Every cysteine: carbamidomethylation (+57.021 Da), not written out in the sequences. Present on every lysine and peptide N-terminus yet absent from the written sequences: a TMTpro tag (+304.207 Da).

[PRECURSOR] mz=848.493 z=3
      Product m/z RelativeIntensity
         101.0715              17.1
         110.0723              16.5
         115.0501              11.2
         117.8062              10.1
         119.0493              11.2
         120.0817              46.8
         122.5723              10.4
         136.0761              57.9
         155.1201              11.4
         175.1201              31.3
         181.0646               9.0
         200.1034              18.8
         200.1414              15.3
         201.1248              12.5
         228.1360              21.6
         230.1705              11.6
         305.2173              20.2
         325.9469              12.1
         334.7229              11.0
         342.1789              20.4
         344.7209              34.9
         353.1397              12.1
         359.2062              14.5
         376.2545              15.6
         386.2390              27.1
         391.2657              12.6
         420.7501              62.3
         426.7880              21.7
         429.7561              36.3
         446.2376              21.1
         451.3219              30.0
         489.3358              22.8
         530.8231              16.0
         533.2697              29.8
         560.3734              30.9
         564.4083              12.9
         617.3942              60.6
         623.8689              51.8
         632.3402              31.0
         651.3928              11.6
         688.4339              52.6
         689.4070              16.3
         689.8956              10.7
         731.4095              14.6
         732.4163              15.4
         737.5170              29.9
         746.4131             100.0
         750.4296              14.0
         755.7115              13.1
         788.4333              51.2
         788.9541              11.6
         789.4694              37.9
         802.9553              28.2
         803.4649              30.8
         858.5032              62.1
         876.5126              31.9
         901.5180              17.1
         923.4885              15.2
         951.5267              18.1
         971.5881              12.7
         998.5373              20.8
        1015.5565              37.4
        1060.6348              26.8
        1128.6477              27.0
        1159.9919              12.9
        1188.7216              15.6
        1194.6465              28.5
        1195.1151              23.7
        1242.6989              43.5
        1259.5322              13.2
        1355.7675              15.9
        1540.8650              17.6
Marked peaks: 101.0715: Imm-Q; 122.5723: y2-H2O^2; 175.1201: y1; 200.1034: int AQ; 200.1414: int LN-CO; 201.1248: int SL; 228.1360: int LN; 305.2173: whole tag; 342.1789: y3-NH3; 359.2062: y3; 376.2545: b1; 446.2376: y4; 489.3358: b2; 533.2697: y5; 560.3734: b3; 617.3942: b4; 632.3402: y6; 688.4339: b5; 731.4095: y7; 788.4333: y8; 789.4694: b6; 858.5032: b7-H2O; 876.5126: b7; 901.5180: y9; 971.5881: b8-H2O; 998.5373: y10-NH3; 1015.5565: y10; 1060.6348: b9; 1128.6477: y11; 1242.6989: y12; 1355.7675: y13
Interpretation: ALAGATSLAQLNLNLGVVSSPSR
Assignment confidence: 99%
Formula: C104[13C]7H192N30[15N]2O35 | Monoisotopic mass: 2542.4403 Da | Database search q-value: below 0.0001 | From protein: Leucine-rich repeat-containing protein 73 (Lrrc73, B2RWC4) | Protein positions: 51-73 | Taxon: Mus musculus | Measured neutral mass: 2542.457 Da

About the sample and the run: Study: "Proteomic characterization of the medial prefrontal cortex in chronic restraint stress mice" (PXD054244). Biological source: Mus musculus. Recorded for this sample: material: medial prefrontal cortex. Protein digestion was performed with trypsin. Analysis was carried out on Orbitrap Fusion Lumos.